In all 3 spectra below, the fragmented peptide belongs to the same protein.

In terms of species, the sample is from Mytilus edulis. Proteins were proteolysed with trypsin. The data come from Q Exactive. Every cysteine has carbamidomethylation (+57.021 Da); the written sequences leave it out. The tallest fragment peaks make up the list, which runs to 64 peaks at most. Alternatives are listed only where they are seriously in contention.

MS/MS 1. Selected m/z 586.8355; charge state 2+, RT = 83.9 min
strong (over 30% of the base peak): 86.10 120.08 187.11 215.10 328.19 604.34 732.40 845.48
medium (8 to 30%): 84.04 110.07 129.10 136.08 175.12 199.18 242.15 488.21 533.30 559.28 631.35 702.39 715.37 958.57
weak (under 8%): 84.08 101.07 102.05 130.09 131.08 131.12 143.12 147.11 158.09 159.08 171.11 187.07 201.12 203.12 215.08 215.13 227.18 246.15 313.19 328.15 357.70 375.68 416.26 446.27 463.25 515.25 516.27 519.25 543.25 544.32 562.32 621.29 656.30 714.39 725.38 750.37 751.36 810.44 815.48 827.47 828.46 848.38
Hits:
* DVILQASSLAR - confident, 99%
Peaks accounted for: {"86.10": "Imm-L/I", "845.48": "y8", "732.40": "y7", "215.10": "b2", "604.34": "y6", "187.11": "a2", "328.19": "b3", "533.30": "y5", "175.12": "y1", "958.57": "y9", "715.37": "y7-NH3", "199.18": "internal IL-CO", "84.04": "Imm-Q-NH3", "242.15": "internal LQ", "101.07": "Imm-Q", "714.39": "y7-H2O", "446.27": "y4", "159.08": "internal AS", "227.18": "internal IL", "357.70": "y7-H2O(2+)", "246.15": "y2", "158.09": "y1-NH3", "828.46": "y8-NH3", "201.12": "internal SL", "313.19": "internal LQA", "131.08": "internal AS-CO", "827.47": "y8-H2O"}

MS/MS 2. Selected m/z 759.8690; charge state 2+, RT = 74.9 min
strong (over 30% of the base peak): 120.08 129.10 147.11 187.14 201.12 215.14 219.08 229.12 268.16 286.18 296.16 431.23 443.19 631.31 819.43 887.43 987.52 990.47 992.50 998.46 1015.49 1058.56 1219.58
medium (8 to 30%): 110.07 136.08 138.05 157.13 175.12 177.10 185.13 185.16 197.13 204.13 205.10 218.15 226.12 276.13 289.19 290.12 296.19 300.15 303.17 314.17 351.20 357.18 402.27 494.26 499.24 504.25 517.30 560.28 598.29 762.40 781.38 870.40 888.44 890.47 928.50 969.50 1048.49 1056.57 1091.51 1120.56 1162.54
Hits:
* DLAGFQQQAEQGAR - confident, 99%
Peaks accounted for: {"201.12": "a2", "887.43": "y8", "1015.49": "y9", "229.12": "b2", "1219.58": "y11", "631.31": "y6", "120.08": "Imm-F", "431.23": "y4", "998.46": "y9-NH3", "175.12": "y1", "303.17": "y3", "560.28": "y5", "357.18": "b4", "870.40": "b8-H2O", "276.13": "internal AGF", "300.15": "b3", "499.24": "y9-H2O(2+)", "504.25": "b5"}
Apparently also in the isolation window: EIAM(ox)APAGPGAFSVGK/2 at m/z 759.88, with y1 147.11, y2 204.13, b3 314.17, y9 819.43, y10 890.47, y11 987.52, y12 1058.56

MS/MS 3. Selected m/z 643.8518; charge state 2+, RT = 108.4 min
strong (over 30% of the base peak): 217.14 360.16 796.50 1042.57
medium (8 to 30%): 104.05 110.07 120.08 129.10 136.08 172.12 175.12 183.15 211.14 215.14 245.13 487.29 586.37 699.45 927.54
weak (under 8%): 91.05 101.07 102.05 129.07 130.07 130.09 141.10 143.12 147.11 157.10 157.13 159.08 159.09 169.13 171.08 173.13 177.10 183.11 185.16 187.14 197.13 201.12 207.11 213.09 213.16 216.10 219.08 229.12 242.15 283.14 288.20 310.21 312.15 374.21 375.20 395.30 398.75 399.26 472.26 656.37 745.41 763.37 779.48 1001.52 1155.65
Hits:
* MIDMPLVLQAR - confident, 99%
Peaks accounted for: {"796.50": "y7", "217.14": "a2", "360.16": "b3", "1042.57": "y9", "104.05": "Imm-M", "927.54": "y8", "245.13": "b2", "175.12": "y1", "487.29": "y4", "699.45": "y6", "586.37": "y5", "211.14": "internal PL", "183.15": "internal PL-CO", "201.12": "internal ID-CO", "310.21": "internal PLV", "242.15": "internal LQ", "229.12": "internal ID", "101.07": "Imm-Q", "398.75": "y7(2+)", "213.16": "internal LV", "779.48": "y7-NH3", "1155.65": "y10", "185.16": "internal LV-CO", "374.21": "y3"}

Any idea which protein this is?
Citramalyl-CoA lyase, mitochondrial (MEDL_57689, A0A8S3US95).

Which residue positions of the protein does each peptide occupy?
DVILQASSLAR (278-288), DLAGFQQQAEQGAR (348-361), MIDMPLVLQAR (416-426).

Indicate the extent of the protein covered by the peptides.
Sequence coverage: 36/438 residues, 8%.